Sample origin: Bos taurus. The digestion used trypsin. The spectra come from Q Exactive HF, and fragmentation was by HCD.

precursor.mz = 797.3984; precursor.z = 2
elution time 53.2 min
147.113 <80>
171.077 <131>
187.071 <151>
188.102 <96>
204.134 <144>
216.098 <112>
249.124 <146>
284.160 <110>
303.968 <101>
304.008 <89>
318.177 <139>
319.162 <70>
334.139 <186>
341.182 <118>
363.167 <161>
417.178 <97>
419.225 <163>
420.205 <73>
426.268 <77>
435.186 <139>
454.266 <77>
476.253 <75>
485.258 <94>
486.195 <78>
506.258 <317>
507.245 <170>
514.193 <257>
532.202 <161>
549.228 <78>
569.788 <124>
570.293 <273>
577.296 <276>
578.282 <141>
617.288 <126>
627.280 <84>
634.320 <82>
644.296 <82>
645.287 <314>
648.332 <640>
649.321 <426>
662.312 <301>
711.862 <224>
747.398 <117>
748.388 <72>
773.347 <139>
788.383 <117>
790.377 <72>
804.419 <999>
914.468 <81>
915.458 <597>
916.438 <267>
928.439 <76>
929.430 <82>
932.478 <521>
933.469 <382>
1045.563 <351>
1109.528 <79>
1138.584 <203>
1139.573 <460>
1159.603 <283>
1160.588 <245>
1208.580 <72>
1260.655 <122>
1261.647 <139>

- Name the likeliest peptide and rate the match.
  GEFTNLQGVAASTNGK
Match confidence: 0.99

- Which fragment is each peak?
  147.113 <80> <y1>
171.077 <131> <none>
187.071 <151> <b2>
188.102 <96> <internal TN-CO>
204.134 <144> <y2>
216.098 <112> <internal TN>
249.124 <146> <internal FT>
284.160 <110> <none>
303.968 <101> <none>
304.008 <89> <none>
318.177 <139> <y3>
319.162 <70> <none>
334.139 <186> <b3>
341.182 <118> <none>
363.167 <161> <internal FTN>
417.178 <97> <b4-H2O>
419.225 <163> <y4>
420.205 <73> <none>
426.268 <77> <none>
435.186 <139> <b4>
454.266 <77> <none>
476.253 <75> <internal FTNL>
485.258 <94> <none>
486.195 <78> <none>
506.258 <317> <y5>
507.245 <170> <none>
514.193 <257> <none>
532.202 <161> <b5-NH3>
549.228 <78> <b5>
569.788 <124> <none>
570.293 <273> <none>
577.296 <276> <y6>
578.282 <141> <none>
617.288 <126> <none>
627.280 <84> <none>
634.320 <82> <a6>
644.296 <82> <b6-H2O>
645.287 <314> <b6-NH3>
648.332 <640> <y7>
649.321 <426> <none>
662.312 <301> <b6>
711.862 <224> <none>
747.398 <117> <y8>
748.388 <72> <none>
773.347 <139> <b7-NH3>
788.383 <117> <precursor-H2O^2>
790.377 <72> <b7>
804.419 <999> <y9>
914.468 <81> <y10-H2O>
915.458 <597> <y10-NH3>
916.438 <267> <none>
928.439 <76> <none>
929.430 <82> <b9-NH3>
932.478 <521> <y10>
933.469 <382> <none>
1045.563 <351> <y11>
1109.528 <79> <none>
1138.584 <203> <none>
1139.573 <460> <none>
1159.603 <283> <y12>
1160.588 <245> <none>
1208.580 <72> <none>
1260.655 <122> <y13>
1261.647 <139> <y13 isotope>

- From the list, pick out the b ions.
  b2, b3, b4, b5, b6 and b7.

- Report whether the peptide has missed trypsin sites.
  Count: 0.